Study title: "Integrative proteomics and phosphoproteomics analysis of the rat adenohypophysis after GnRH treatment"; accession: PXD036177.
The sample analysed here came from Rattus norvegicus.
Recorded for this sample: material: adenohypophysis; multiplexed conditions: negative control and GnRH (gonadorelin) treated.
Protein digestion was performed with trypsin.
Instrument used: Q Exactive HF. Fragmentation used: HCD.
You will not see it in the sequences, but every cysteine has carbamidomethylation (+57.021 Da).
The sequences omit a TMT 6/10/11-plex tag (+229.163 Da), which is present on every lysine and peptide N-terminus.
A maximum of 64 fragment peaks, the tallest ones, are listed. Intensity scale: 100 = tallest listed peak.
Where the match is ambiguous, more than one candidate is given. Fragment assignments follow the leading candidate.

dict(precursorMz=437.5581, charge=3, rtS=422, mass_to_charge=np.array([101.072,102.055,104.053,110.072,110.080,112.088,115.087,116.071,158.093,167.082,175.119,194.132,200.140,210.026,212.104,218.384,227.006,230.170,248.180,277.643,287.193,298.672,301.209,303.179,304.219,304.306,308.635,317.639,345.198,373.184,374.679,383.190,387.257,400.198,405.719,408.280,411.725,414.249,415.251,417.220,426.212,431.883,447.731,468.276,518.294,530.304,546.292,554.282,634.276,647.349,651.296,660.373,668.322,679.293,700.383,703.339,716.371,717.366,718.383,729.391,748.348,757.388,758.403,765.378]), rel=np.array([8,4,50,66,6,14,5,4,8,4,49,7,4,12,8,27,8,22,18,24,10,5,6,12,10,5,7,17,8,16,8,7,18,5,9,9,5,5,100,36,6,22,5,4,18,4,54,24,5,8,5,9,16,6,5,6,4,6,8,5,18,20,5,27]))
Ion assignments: 175.12 [y1 +R]; 303.18 [y2 +Q]; 417.22 [y3 +N]; 554.28 [y4 +H]; 277.64 [y4²⁺]; 668.32 [y5 +N]; 765.38 [y6 +P]; 383.19 [y6²⁺]; 287.19 [b1 +G]; 415.25 [b2 +Q]; 546.29 [b3 +M]; 757.39 [b5 +PN]; 447.73 [b6²⁺ +H]; 158.09 [y1-NH3]; 400.20 [y3-NH3]; 651.30 [y5-NH3]; 748.35 [y6-NH3]; 374.68 [y6-NH3²⁺]; 387.26 [a2]; 518.29 [a3]; 729.39 [a5]; 431.88 [precursor-NH3³⁺]; 212.10 [PN internal]; 101.07 [Q immonium]; 104.05 [M immonium]; 110.07 [H immonium]; 112.09 [R-NH3 immonium]; 230.17 [tag ion]
Proposed sequence: GQMPNHNQR
Estimated probability: 99%
Modified residues: only the fixed ones | Elemental formula: C50[13C]4H88N19[15N]O16S | Theoretical neutral mass: 1309.6512 Da | Precursor error: +0.9 ppm | Intensity explained: 70% | Source protein: Sphingomyelin phosphodiesterase 3 (Smpd3, D4A8L3) | Position in protein: 275-283 | Taxon: Rattus norvegicus | Precursor neutral mass: 1309.652 Da